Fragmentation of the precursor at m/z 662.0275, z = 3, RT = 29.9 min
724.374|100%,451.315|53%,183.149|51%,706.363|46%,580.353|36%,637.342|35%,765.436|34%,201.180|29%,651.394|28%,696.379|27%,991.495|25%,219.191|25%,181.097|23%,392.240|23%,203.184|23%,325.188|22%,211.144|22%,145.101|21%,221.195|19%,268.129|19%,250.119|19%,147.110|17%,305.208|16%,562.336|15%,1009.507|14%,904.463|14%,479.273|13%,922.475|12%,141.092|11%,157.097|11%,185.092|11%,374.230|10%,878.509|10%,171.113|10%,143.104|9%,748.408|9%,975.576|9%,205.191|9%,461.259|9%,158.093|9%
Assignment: [+304.2054]-SSTGSPTSPLNAEK[+304.2054] (0.99)
Chemical formula: C70[13C]14H142N22[15N]2O30 | Matched intensity: 68% | Bond coverage: 11 of 13 | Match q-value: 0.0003 | Observed mass: 1983.061 Da | Residues whose order the peaks leave open: T3-G4, P6-T7
Marked peaks: y1 (451.315) | y2 (580.353) | y3 (651.394) | y4 (765.436) | y5 (878.509) | y6 (975.576) | b1 (392.240) | b2 (479.273) | b4 (637.342) | b5 (724.374) | b7 (922.475) | b8 (1009.507) | y4-NH3 (748.408) | b2-H2O (461.259) | b5-H2O (706.363) | b7-H2O (904.463) | b8-H2O (991.495) | a5 (696.379) | SP-CO internal (157.097) | PL-CO internal (183.149) | SP internal (185.092) | PL internal (211.144) | PLN internal (325.188)

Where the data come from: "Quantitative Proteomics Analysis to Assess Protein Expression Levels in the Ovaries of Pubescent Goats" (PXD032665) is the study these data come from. The sample derives from Capra hircus. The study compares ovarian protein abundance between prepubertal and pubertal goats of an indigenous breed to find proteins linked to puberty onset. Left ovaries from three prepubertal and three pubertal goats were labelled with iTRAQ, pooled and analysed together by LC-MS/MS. Sample details: strain: Anhui white goat; material: ovary; itraq mix: prepubertal and pubertal ovaries. Cleaved with trypsin. The peptides were measured on Q Exactive HF.